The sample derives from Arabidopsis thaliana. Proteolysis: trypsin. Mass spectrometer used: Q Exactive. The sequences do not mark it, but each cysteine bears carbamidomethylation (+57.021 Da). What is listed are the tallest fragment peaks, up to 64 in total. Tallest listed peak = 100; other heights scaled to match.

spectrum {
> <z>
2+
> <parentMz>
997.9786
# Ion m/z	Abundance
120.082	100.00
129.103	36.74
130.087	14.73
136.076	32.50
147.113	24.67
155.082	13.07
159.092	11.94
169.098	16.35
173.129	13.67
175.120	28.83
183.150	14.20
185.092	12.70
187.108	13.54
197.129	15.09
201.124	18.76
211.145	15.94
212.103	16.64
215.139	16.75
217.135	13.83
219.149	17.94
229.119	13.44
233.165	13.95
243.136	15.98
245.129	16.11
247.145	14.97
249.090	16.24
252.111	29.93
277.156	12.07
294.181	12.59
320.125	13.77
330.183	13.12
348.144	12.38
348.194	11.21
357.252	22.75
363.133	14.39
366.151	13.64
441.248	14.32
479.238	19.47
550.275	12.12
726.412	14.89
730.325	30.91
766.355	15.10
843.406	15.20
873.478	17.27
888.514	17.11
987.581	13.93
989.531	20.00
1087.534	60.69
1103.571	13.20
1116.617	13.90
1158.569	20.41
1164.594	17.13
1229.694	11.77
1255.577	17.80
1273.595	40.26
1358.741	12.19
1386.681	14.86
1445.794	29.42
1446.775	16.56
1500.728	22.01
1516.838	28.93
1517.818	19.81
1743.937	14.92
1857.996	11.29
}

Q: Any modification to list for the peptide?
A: Yes: oxidation on M4 and formylation on S7.

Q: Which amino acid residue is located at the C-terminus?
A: K = lysine.

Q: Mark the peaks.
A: 147.113 -> y1, 294.181 -> y2, 441.248 -> y3, 730.325 -> y5, 843.406 -> y6, 1087.534 -> y8, 1158.569 -> y9, 1273.595 -> y10, 1386.681 -> y11, 1500.728 -> y12, 247.145 -> b2, 348.194 -> b3, 129.103 -> y1-H2O, 130.087 -> y1-NH3, 277.156 -> y2-NH3, 1255.577 -> y10-H2O, 330.183 -> b3-H2O, 219.149 -> a2, 363.133 -> int(TM[Oxidation]N), 120.082 -> imm(F)

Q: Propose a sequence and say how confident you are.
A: VFTM[Oxidation]NLS[Formyl]APFICEFFK, probability 90%

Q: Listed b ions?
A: b2 and b3.

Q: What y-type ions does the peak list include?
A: y1, y2, y3, y5, y6, y8, y9, y10, y11 and y12.

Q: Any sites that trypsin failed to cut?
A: None.